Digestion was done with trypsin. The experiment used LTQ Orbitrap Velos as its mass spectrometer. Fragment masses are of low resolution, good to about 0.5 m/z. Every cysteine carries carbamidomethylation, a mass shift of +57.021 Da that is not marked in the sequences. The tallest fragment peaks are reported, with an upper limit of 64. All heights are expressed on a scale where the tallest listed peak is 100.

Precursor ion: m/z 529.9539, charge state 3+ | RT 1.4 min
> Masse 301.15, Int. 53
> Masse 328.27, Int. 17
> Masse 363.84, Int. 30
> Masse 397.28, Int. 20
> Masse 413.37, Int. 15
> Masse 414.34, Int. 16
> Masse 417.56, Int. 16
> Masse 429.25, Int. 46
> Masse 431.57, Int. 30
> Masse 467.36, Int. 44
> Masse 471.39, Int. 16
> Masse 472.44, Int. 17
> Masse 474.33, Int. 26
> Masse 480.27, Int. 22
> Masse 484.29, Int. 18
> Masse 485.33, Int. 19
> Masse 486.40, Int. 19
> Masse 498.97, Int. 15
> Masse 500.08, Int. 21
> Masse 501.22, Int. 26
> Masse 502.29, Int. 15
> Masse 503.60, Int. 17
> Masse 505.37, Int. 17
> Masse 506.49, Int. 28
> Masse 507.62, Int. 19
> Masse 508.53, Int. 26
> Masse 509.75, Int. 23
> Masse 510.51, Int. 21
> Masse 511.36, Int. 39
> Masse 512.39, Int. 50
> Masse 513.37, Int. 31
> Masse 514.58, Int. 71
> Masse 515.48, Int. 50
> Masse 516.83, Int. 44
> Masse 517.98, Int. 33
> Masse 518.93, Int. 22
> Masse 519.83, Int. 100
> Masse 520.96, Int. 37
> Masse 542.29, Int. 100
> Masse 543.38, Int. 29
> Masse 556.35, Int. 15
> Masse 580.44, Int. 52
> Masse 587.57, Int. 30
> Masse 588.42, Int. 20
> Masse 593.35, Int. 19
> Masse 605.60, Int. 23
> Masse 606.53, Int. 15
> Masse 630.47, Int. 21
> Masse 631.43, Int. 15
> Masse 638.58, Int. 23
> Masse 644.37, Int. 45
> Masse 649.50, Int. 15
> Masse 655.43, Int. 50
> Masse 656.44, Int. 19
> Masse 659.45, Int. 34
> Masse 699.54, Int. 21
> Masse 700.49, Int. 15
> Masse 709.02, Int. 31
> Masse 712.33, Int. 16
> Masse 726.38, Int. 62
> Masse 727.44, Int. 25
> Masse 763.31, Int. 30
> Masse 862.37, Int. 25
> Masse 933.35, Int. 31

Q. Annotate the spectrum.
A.
y3+ +PGK: 301.15
y4+ +Q: 429.25
y5+ +I: 542.29
y6+ +L: 655.43
y6++: 328.27
y7+ +A: 726.38
y7++: 363.84
y8++ +V: 413.37
y9++ +W: 506.49
y11++ +E(+14.02)Y: 659.45
y12++ +V: 709.02
b6+: 763.31
b7+ +V: 862.37
b8+ +A: 933.35
b8++: 467.36
b10++ +LI: 580.44
b11++ +Q: 644.37
y5+ M+1: 543.38
y6+ M+1: 656.44
y7+ M+1: 727.44

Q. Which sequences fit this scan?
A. GNVE(+14.02)YWVALIQPGK (very likely)

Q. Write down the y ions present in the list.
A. y3, y4, y5, y6, y7, y8, y9, y11 and y12.

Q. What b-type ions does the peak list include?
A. b6, b7, b8, b10 and b11.

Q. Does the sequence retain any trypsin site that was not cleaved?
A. None were missed.

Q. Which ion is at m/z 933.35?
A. At m/z 933.35: b8+, corresponding to the first 8 residues (GNVEYWVA), charge 1+.